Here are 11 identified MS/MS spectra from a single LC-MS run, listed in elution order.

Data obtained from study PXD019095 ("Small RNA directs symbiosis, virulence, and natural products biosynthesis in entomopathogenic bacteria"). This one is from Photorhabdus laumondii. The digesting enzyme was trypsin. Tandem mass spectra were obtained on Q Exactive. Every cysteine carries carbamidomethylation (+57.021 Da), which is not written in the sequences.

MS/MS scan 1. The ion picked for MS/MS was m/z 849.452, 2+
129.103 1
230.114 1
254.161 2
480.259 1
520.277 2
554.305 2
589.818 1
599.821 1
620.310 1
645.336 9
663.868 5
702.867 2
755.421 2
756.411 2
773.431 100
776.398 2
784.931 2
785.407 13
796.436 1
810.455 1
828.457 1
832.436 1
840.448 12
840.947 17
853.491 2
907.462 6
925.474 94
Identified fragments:
  129.103 y1-H2O
  254.161 int PR
  480.259 int PRPE
  520.277 y4
  589.818 b10++
  599.821 y10++
  663.868 y11++
  702.867 b12++
  755.421 y6-H2O
  756.411 y6-NH3
  773.431 y6
  776.398 b13++
  784.931 y13++
  810.455 b7
  840.448 parent-H2O++
  840.947 parent-NH3++
  907.462 b8-H2O
  925.474 b8
Possible sequences: {"ELEKPGRDPRPEFK": "near certain"}
Stretches of unproven order: L2-E3, P5-R7, P9-R10, P11-E12

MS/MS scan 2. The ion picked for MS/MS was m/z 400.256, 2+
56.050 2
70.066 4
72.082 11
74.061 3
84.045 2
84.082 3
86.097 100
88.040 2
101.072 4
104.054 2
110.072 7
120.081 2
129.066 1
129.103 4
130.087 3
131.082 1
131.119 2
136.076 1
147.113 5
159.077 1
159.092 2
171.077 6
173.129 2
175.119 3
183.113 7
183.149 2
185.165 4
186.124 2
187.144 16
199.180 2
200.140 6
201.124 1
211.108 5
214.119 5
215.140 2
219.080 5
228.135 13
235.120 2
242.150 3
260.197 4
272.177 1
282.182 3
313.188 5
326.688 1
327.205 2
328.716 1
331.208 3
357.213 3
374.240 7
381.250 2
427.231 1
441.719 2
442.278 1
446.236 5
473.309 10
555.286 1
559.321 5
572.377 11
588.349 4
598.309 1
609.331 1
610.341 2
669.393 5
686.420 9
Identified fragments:
  72.082 imm. V
  84.082 imm. K-NH3
  86.097 imm. L/I
  129.103 y1-H2O
  130.087 y1-NH3
  147.113 y1
  186.124 int NV-CO
  200.140 a2
  211.108 b2-NH3
  214.119 int NV
  228.135 b2
  260.197 y2
  313.188 int NVV
  327.205 b3
  357.213 y3-NH3
  374.240 y3
  427.231 int NVVN
  473.309 y4
  572.377 y5
  669.393 y6-NH3
  686.420 y6
Possible sequences: {"LNVVNLK": "near certain"}
Stretches of unproven order: none

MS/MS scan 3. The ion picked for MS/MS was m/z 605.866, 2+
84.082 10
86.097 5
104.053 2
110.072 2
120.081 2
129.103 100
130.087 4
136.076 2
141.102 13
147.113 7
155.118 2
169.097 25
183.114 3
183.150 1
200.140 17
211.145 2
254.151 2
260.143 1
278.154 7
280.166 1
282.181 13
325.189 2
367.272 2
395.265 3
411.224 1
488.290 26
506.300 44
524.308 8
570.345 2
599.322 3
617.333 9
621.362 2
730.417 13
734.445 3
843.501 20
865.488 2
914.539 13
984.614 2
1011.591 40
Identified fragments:
  84.082 imm. K-NH3
  86.097 imm. L/I
  104.053 imm. M
  129.103 y1-H2O
  130.087 y1-NH3
  141.102 int PA-CO
  147.113 y1
  169.097 int PA
  183.114 b2-NH3
  183.150 int PI-CO
  200.140 b2
  211.145 int PI
  260.143 y2-H2O
  278.154 y2
  280.166 b3-NH3
  282.181 int PAL
  395.265 int PALL
  488.290 y4
  506.300 y9++
  524.308 int PALLE
  570.345 y10++
  599.322 y5-H2O
  617.333 y5
  621.362 int PALLEP
  730.417 y6
  843.501 y7
  914.539 y8
  1011.591 y9
Possible sequences: {"AKPALLEPIMK": "near certain"}
Stretches of unproven order: P8-I9

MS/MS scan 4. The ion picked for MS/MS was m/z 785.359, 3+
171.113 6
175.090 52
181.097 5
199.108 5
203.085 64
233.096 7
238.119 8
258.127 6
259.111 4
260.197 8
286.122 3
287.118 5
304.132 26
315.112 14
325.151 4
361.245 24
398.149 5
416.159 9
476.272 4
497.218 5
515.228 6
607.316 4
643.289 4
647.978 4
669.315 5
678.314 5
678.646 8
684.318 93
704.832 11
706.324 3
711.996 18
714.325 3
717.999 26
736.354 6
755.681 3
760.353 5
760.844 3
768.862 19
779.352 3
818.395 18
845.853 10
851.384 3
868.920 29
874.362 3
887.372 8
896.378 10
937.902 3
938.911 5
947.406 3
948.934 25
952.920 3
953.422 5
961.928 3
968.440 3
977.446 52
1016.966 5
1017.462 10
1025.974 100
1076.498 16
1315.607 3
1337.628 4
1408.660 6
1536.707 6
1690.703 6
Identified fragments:
  171.113 int GL
  175.090 a2
  181.097 int TP-H2O
  199.108 int TP
  203.085 b2
  233.096 int MT
  260.197 y2
  286.122 b3-H2O
  304.132 b3
  315.112 int PGC
  361.245 y3
  416.159 int TPGC
  476.272 y4
  515.228 int PGCTV
  607.316 y5
  643.289 int PGCTVQ
  669.315 y11++
  684.318 y18+++
  704.832 y12++
  717.999 y19+++
  736.354 y6
  760.353 y13-NH3++
  760.844 y13-NH3++ isotope
  768.862 y13++
  779.352 parent-H2O+++
  818.395 y14++
  851.384 y7
  868.920 y15++
  948.934 y16++
  968.440 y17-H2O++
  977.446 y17++
  1016.966 y18-H2O++
  1017.462 y18-H2O++ isotope
  1025.974 y18++
  1076.498 y19++
  1337.628 y11
  1408.660 y12
  1536.707 y13
Possible sequences: {"AMTPGCTVQACGLRDEMDTLK": "near certain"}
Stretches of unproven order: A1-M2, C11-R14, L20-K21

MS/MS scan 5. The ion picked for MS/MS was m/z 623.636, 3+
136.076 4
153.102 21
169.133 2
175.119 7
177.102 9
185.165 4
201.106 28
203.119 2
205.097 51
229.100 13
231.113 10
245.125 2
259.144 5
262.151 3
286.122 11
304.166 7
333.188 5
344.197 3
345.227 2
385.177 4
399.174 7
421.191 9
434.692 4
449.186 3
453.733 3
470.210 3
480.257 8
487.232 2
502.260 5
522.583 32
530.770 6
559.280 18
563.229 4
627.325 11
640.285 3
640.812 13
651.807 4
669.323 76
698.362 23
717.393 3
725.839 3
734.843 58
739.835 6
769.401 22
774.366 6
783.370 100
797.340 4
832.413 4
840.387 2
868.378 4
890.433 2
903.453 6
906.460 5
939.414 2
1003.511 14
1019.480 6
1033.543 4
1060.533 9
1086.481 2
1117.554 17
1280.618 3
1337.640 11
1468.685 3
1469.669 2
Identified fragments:
  136.076 imm. Y
  175.119 y1
  177.102 a2
  201.106 int PM-CO
  205.097 b2
  229.100 int PM
  245.125 y2-NH3
  262.151 y2
  286.122 int PMG
  304.166 b3
  333.188 y3
  449.186 int PMGY
  453.733 y8++
  480.257 y4
  502.260 y9++
  522.583 y15+++
  530.770 y10++
  559.280 y11++
  563.229 int PMGYGG
  627.325 y5
  640.812 y12++
  669.323 y13++
  698.362 y6
  725.839 y14-H2O++
  734.843 y14++
  769.401 y7
  774.366 y15-H2O++
  783.370 y15++
  906.460 y8
  1003.511 y9
  1060.533 y10
  1117.554 y11
  1280.618 y12
  1337.640 y13
  1468.685 y14
  1469.669 y14 isotope
Possible sequences: {"FGVPMGYGGPHAAFFASR": "near certain"}
Stretches of unproven order: F1-G2

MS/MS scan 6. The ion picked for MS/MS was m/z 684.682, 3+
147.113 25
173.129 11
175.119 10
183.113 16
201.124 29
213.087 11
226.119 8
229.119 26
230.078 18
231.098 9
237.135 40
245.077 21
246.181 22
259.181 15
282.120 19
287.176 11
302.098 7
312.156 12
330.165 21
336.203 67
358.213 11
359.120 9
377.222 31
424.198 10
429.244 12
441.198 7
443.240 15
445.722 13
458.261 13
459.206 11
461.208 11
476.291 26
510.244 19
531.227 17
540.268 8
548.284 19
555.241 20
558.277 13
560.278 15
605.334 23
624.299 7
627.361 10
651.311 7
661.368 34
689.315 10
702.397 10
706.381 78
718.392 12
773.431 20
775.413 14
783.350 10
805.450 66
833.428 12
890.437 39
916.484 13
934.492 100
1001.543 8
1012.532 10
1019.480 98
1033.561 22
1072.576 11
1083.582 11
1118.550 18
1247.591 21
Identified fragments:
  147.113 y1
  173.129 int VT-CO
  183.113 int VT-H2O
  201.124 int VT
  213.087 int PD
  229.119 int DI
  230.078 int GGD
  231.098 int TE
  237.135 b2
  245.077 int DE
  246.181 y2
  302.098 int GDE
  312.156 int VPD
  330.165 int EVT
  336.203 b3
  359.120 int GGDE
  377.222 y3
  445.722 b9++
  459.206 int EVTE
  461.208 int TEVM
  476.291 y4
  510.244 b10++
  548.284 b5
  555.241 int PDIGGD
  605.334 y5
  624.299 b12++
  661.368 b6
  706.381 y6
  718.392 b7
  775.413 b8
  805.450 y7
  890.437 b9
  916.484 y8-H2O
  934.492 y8
  1019.480 b10
  1033.561 y9
  1118.550 b11
  1247.591 b12
Possible sequences: {"VHVPDIGGDEVEVTEVMVK": "near certain"}
Stretches of unproven order: V1-H2, P4-D5

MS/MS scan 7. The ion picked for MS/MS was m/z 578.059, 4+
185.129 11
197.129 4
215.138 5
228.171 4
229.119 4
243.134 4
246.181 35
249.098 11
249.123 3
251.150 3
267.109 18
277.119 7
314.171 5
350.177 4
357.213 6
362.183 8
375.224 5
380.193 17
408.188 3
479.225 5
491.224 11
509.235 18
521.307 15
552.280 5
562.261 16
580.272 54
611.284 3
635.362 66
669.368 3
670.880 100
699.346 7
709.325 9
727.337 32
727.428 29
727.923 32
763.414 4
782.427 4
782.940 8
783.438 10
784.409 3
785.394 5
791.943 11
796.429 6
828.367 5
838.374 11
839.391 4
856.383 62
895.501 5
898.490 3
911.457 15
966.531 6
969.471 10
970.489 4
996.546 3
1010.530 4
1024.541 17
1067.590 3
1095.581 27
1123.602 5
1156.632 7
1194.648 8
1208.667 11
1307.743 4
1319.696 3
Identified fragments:
  185.129 int LA
  215.138 int LE-CO
  228.171 y2-H2O
  229.119 int LD
  243.134 int LE
  246.181 y2
  249.098 b2-H2O
  249.123 int FE-CO
  251.150 int HL
  267.109 b2
  277.119 int FE
  314.171 int LEA
  357.213 y3-H2O
  362.183 b3-H2O
  375.224 y3
  380.193 b3
  491.224 b4-H2O
  509.235 b4
  521.307 y9++
  552.280 a5
  562.261 b5-H2O
  580.272 b5
  635.362 y11++
  670.880 y12++
  699.346 a6
  709.325 b6-H2O
  727.337 b6
  727.428 y13++
  727.923 y13++ isotope
  782.940 y14-H2O++
  783.438 y14-H2O++ isotope
  791.943 y14++
  838.374 b7-H2O
  839.391 b7-H2O isotope
  856.383 b7
  969.471 b8
  970.489 b8 isotope
  1156.632 y10
Possible sequences: {"EHLEAFELALDNVRPTVEVK": "near certain"}
Stretches of unproven order: E1-H2, N12-V17, V19-K20

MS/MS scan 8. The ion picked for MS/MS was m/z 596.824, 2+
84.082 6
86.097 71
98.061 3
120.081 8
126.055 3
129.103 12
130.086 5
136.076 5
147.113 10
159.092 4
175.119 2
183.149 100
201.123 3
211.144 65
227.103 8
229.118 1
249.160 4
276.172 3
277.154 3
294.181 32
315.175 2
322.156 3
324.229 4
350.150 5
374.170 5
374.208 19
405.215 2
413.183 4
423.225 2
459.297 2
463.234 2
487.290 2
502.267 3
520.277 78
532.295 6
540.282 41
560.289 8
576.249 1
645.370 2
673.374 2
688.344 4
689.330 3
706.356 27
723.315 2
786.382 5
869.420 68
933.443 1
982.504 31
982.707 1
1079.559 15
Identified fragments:
  84.082 imm. K-NH3
  86.097 imm. L/I
  120.081 imm. F
  129.103 y1-H2O
  130.086 y1-NH3
  136.076 imm. Y
  147.113 y1
  159.092 imm. W
  183.149 a2
  211.144 b2
  227.103 int PE
  276.172 y2-H2O
  277.154 y2-NH3
  294.181 y2
  322.156 int YW-CO
  324.229 b3
  350.150 int YW
  374.170 int PEF
  374.208 int PIY
  405.215 y3-H2O
  413.183 int WPE
  423.225 y3
  459.297 a4
  463.234 int IYW
  487.290 b4
  502.267 y4-H2O
  520.277 y4
  540.282 y8++
  560.289 int PIYW
  576.249 int YWPE
  645.370 a5
  673.374 b5
  688.344 y5-H2O
  689.330 y5-NH3
  706.356 y5
  786.382 int PIYWPE
  869.420 y6
  982.504 y7
  1079.559 y8
Possible sequences: {"IPIYWPEFK": "near certain"}
Stretches of unproven order: none

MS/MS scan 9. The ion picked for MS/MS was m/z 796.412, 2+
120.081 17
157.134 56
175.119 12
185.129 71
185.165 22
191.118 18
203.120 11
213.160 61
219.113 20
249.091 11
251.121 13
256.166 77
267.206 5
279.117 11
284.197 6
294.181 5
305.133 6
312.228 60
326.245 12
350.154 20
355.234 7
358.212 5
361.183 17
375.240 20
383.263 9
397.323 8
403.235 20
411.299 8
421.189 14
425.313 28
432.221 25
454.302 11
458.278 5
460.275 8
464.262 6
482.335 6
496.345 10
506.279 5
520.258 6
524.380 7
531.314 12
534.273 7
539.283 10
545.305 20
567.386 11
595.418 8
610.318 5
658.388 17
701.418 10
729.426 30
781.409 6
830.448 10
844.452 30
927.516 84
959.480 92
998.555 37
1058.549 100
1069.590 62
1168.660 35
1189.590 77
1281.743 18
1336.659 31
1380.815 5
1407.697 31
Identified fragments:
  120.081 imm. F
  157.134 a2
  175.119 y1
  185.129 b2
  191.118 int AF-CO
  219.113 int AF
  251.121 int FM-CO
  256.166 b3
  279.117 int FM
  350.154 int AFM
  355.234 int LLAG
  361.183 y3
  375.240 a4
  403.235 b4
  432.221 y4
  506.279 a5
  534.273 b5
  545.305 y5
  658.388 y6
  729.426 y7
  844.452 y8
  959.480 y9
  1058.549 y10
  1189.590 y11
  1336.659 y12
  1407.697 y13
Possible sequences: {"AIAFMVDDALLAGER": "near certain"}
Stretches of unproven order: A1-I2, G13-E14
Likely interfering peptide: VLVLVAAPEGIAALEK, charge 2, m/z 796.99; its peaks: b2 213.160, b3 312.228, b4 425.313, y4 460.275, b5 524.380, y5 531.314, b6 595.418, y7 701.418, y9 927.516, y10 998.555, y11 1069.590, y12 1168.660, y13 1281.743, y14 1380.815

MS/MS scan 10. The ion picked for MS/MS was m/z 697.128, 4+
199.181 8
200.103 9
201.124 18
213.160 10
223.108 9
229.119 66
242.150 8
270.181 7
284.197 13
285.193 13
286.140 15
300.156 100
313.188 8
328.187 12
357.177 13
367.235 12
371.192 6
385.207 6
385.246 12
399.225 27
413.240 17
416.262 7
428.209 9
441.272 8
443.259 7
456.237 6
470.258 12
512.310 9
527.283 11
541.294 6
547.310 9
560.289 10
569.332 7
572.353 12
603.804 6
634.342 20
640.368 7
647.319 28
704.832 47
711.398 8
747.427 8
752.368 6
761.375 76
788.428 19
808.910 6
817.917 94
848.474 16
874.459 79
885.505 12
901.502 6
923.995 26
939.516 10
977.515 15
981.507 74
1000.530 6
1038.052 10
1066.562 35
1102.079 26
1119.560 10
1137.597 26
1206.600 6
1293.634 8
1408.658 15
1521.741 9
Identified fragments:
  200.103 int AAG
  201.124 a2
  213.160 int LV
  229.119 b2
  242.150 int LQ
  270.181 int GVL
  284.197 int ALV
  286.140 int GID
  300.156 b3
  313.188 int AAGI
  328.187 int IDV
  357.177 int AGID
  385.207 int GIDV
  385.246 a4
  399.225 int DALV
  413.240 b4
  416.262 y3
  441.272 int IDVL
  512.310 b5
  560.289 y10++
  572.353 y5
  603.804 y11++
  647.319 y12++
  704.832 y13++
  711.398 b8
  752.368 y14-H2O++
  761.375 y14++
  788.428 y7
  808.910 y15-H2O++
  817.917 y15++
  874.459 y16++
  923.995 y17++
  939.516 b10
  981.507 y18++
  1038.052 y19++
  1066.562 y20++
  1102.079 y21++
  1119.560 y10
  1137.597 y22++
  1206.600 y11
  1293.634 y12
  1408.658 y13
  1521.741 y14
Possible sequences: {"IDALVAAGIDVLLIDSSHGHSEGVLQR": "near certain"}
Stretches of unproven order: I1-D2, H18-H20, S21-E22, G23-V24, L25-R27

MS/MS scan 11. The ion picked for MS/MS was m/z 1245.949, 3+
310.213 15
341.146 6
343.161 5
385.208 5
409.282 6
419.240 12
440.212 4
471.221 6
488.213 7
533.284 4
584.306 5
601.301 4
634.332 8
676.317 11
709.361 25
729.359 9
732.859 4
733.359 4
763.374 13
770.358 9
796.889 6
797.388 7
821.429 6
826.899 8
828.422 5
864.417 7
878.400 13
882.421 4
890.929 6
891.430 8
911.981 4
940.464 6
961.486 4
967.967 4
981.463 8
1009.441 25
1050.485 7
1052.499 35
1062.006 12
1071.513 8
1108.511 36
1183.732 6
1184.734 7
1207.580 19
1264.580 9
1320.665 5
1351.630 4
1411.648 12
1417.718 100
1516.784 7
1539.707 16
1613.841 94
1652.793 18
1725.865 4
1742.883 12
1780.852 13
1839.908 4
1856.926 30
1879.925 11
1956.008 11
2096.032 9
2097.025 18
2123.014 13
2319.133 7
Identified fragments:
  310.213 int PVL
  341.146 int NEP
  343.161 int VNE
  385.208 b4
  409.282 int VPLV
  419.240 y3
  440.212 int VNEP
  471.221 int QVNE
  488.213 int PDFQ
  533.284 y4
  601.301 int PDFQL
  634.332 y5
  709.361 y12++
  729.359 int PDFQLQ
  763.374 y6
  770.358 b13++
  821.429 b7
  826.899 b14++
  878.400 y7
  882.421 b15-NH3++
  890.929 b15++
  891.430 b15++ isotope
  940.464 b16++
  981.463 b8
  1009.441 y8
  1052.499 b9
  1062.006 b18++
  1108.511 y9
  1207.580 y10
  1264.580 b11
  1320.665 y11
  1411.648 b12
  1417.718 y12
  1516.784 y13
  1539.707 b13
  1613.841 y14
  1652.793 b14
  1725.865 y29++
  1742.883 y15
  1780.852 b15
  1839.908 y16-NH3
  1856.926 y16
  1879.925 b16
  1956.008 y17
  2123.014 b18
  2319.133 b20
Possible sequences: {"STPVLWHCAPDFQLQVNEPVPLVVMDETNPFR": "near certain"}
Stretches of unproven order: S1-P3, L5-H7, P10-D11, P30-R32